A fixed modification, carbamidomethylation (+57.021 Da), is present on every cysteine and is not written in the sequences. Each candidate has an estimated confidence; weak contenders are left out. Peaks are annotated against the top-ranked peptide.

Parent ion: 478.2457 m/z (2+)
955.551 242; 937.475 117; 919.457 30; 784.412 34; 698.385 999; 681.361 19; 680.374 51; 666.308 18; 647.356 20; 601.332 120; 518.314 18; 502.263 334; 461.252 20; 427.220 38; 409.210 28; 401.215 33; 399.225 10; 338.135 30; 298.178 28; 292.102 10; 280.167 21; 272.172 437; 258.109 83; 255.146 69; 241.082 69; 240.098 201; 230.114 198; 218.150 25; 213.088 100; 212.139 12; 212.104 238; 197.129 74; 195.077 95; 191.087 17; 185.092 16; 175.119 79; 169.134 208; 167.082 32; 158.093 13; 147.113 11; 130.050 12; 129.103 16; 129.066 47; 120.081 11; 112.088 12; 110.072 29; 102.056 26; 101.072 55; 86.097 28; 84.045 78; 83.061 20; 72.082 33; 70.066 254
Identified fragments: y1 +R 175.12 | y2 +P 272.17 | y3 +E 401.22 | y4 +T 502.26 | y5 +V 601.33 | y6 +P 698.39 | b2 +QE 258.11 | y1-NH3 158.09 | y2-NH3 255.15 | y6-H2O 680.37 | y6-NH3 681.36 | b2-H2O 240.10 | b2-NH3 241.08 | b3-NH3 338.14 | b6-H2O 666.31 | a1 101.07 | a2 230.11 | int PV-CO 169.13 | int PV 197.13 | int PVT-H2O 280.17 | int PVT 298.18 | int EPVT 427.22 | Imm-P 70.07 | Imm-V 72.08 | Imm-E-H2O 84.05 | Imm-E 102.06 | Imm-R-NH3 112.09
Interpretation: QEPVTEPR (prob. 0.99)
PTMs: none | Calculated monoisotopic mass: 954.4771 Da | Precursor mass error: -0.2 ppm | Explained intensity: 74% | Organism: Streptomyces rimosus | Measured neutral mass: 954.477 Da | Stretches of unproven order: Q1-E2

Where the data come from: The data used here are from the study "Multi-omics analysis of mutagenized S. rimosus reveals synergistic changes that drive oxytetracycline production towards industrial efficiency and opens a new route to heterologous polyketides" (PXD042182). Taxon: Streptomyces rimosus subsp. rimosus. Conditions of this sample: material: cells. The peptides result from digestion with trypsin. The instrument was Q Exactive HF. Fragment peaks have been charge-reduced to 1+ wherever their charge could be determined.